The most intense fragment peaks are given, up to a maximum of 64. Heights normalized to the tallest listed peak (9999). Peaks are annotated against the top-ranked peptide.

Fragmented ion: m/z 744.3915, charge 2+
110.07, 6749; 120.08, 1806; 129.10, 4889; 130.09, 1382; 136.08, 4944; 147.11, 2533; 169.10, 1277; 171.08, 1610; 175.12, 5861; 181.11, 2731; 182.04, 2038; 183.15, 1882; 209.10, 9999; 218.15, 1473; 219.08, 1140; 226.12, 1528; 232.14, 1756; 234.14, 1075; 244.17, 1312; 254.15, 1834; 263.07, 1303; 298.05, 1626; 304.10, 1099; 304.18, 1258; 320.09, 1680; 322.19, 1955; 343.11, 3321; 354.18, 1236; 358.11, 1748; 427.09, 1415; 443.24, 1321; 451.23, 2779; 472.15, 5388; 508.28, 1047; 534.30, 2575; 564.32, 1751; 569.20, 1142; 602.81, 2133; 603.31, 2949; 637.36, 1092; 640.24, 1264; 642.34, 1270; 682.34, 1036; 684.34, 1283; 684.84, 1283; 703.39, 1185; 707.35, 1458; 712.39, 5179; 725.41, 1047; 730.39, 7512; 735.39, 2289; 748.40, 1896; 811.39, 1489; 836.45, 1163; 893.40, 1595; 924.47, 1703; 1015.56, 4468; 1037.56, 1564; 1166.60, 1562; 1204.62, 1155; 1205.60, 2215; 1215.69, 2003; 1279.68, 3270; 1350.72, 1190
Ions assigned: 147.11 = y1 | 234.14 = y2 | 682.34 = y6 | 811.39 = y7 | 924.47 = y8 | 1037.56 = y9 | 1166.60 = y10 | 1279.68 = y11 | 1350.72 = y12 | 209.10 = b2 | 322.19 = b3 | 451.23 = b4 | 564.32 = b5 | 129.10 = y1-18 | 130.09 = y1-17 | 1215.69 = y11-64 | 304.18 = b3-18 | 181.11 = a2 | 712.39 = parent-64(2+) | 735.39 = parent-18(2+) | 110.07 = Imm-H
Best hit: HALEIIETSLM(ox)SK [confident]
Modified residues: oxidation on M11; Calculated mass: 1486.7701 Da; Mass error: -1.1 ppm; Bonds covered: 9 of 12; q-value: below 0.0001; Protein: Nucleolar protein 6 (Mat89Ba, Q8IH00); Residues: 979-991; Protein's organism: Drosophila melanogaster; Precursor neutral mass: 1486.768 Da

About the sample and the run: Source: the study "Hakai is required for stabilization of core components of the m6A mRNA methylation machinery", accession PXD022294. The sample was prepared from Drosophila melanogaster. Recorded for this sample: strain: S2R+; material: cells; genotype: control knockdown (lacZ dsRNA). Cleavage enzyme: trypsin. Instrument used: Q Exactive Plus. Fragmentation used: HCD.